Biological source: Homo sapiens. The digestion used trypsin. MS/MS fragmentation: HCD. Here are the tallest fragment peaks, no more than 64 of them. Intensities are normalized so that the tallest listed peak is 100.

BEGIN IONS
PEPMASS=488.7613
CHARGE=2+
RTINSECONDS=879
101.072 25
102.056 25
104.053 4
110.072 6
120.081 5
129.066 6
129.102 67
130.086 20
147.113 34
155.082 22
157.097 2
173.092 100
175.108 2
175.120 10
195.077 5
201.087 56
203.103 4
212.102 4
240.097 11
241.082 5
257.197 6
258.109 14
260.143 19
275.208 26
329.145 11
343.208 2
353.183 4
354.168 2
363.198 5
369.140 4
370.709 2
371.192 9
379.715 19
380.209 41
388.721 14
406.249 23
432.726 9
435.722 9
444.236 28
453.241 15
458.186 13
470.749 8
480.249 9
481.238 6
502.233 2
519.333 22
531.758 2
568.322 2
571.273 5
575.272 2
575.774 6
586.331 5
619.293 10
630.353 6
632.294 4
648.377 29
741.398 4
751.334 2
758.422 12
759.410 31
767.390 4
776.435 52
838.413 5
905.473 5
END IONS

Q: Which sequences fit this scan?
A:
1) AEQEIMKK	99%

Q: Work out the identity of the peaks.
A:
m/z 101.072: imm(Q)
m/z 102.056: imm(E)
m/z 104.053: imm(M)
m/z 129.102: y1-H2O+
m/z 130.086: y1-NH3+
m/z 147.113: y1+
m/z 173.092: a2+
m/z 201.087: b2+
m/z 240.097: int(EQ-H2O)
m/z 257.197: y2-H2O+
m/z 258.109: int(EQ)
m/z 260.143: int(MK)
m/z 275.208: y2+
m/z 329.145: b3+
m/z 353.183: int(QEI-H2O)
m/z 371.192: int(QEI)
m/z 379.715: y6-H2O++
m/z 380.209: y6-NH3++
m/z 388.721: y6++
m/z 406.249: y3+
m/z 444.236: y7-H2O++
m/z 453.241: y7++
m/z 458.186: b4+
m/z 480.249: prec-NH3++
m/z 502.233: int(QEIM)
m/z 519.333: y4+
m/z 571.273: b5+
m/z 648.377: y5+
m/z 758.422: y6-H2O+
m/z 759.410: y6-NH3+
m/z 776.435: y6+
m/z 905.473: y7+